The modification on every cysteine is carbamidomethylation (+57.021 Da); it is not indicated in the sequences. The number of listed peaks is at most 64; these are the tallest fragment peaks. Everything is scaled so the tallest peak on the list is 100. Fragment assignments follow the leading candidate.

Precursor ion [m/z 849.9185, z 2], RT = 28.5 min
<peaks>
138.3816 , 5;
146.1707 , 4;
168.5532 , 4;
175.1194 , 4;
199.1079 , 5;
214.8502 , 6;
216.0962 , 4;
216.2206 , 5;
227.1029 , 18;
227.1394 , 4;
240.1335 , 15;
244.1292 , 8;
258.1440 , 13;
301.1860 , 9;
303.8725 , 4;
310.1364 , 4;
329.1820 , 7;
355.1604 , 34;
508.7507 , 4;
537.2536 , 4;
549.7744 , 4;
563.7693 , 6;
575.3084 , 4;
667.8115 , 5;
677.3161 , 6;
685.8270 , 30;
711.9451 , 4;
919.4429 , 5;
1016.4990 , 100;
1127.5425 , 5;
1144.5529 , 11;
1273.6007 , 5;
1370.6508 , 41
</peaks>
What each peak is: [(175.12, "y1"), (575.31, "y5"), (919.44, "y8"), (1016.50, "y9"), (508.75, "y9 2+"), (1144.55, "y10"), (1273.60, "y11"), (1370.65, "y12"), (685.83, "y12 2+"), (258.14, "b3"), (329.18, "b4"), (1127.54, "y10-NH3"), (563.77, "y10-H2O 2+"), (677.32, "y12-NH3 2+"), (240.13, "b3-H2O"), (301.19, "a4"), (199.11, "int PT"), (216.10, "int SGA"), (227.10, "int PE"), (355.16, "int PEQ")]
Plausible peptides: {"ISGAPEQPTENSELAR": "99%"}
Modifications: none
Theoretical neutral mass: 1697.8220 Da
Error: +0.2 ppm
Explained intensity: 84%
Cleavages seen: 8 of 15
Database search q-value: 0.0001
Protein: MPN domain-containing protein (ASPBRDRAFT_123548, A0A1L9UMY9)
Residues: 255-270
Organism: Aspergillus brasiliensis
Observed mass: 1697.822 Da
Order not shown by the fragments: I1-G3, T9-N11, S12-A15

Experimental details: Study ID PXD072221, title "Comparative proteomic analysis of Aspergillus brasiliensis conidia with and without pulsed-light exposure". organism=Aspergillus brasiliensis CBS 101740. Recorded for this sample: strain: CBS 101740; material: conidia; treatment: pulsed light; dose: 1.24 J/cm2. The protease used was trypsin. The measurements were made on Q Exactive HF.